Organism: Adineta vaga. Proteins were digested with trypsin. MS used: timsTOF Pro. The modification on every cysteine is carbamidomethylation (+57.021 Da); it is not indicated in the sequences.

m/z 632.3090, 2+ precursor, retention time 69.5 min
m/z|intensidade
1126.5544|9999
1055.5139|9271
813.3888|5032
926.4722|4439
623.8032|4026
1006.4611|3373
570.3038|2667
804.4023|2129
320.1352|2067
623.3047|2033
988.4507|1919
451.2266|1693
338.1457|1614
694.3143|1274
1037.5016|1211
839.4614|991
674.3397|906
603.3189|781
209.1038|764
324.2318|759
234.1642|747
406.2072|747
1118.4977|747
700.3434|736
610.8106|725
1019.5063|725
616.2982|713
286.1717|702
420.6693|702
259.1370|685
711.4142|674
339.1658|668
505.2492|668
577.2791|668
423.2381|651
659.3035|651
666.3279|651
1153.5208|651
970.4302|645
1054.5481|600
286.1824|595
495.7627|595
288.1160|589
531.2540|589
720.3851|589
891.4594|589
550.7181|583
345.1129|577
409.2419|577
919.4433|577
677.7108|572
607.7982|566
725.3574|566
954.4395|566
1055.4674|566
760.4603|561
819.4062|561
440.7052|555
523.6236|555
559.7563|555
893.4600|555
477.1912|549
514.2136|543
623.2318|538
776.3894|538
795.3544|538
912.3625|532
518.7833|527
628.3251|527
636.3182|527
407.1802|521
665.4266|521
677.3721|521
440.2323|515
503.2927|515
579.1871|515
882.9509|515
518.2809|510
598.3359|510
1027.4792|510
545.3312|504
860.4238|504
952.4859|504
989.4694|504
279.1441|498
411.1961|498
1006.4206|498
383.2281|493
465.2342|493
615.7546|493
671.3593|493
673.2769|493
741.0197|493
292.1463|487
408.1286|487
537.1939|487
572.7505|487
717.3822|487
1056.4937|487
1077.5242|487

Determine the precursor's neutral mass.
Taking the proton mass 1.00728 off the m/z and then multiplying by 2 gives 1262.603 Da.

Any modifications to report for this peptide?
Nope.

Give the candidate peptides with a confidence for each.
HAELNEFFTR (99%)

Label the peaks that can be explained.
423.2381 [y(3)], 570.3038 [y(4)], 813.3888 [y(6)], 926.4722 [y(7)], 1055.5139 [y(8)], 1126.5544 [y(9)], 209.1038 [b(2)], 338.1457 [b(3)], 451.2266 [b(4)], 694.3143 [b(6)], 988.4507 [b(8)], 259.1370 [y(2)-NH3], 406.2072 [y(3)-NH3], 1037.5016 [y(8)-H2O], 320.1352 [b(3)-H2O], 623.3047 [precursor-H2O^2]

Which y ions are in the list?
y3, y4, y6, y7, y8 and y9.

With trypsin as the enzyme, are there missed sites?
None were missed.

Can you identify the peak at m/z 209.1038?
Assignment for m/z 209.1038: b(2), i.e. the first 2 residues (HA), charge 1+.

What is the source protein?
40S ribosomal protein S3 (B3G4T1), residues 20 to 29 (not unique: other genes encoding it, 9).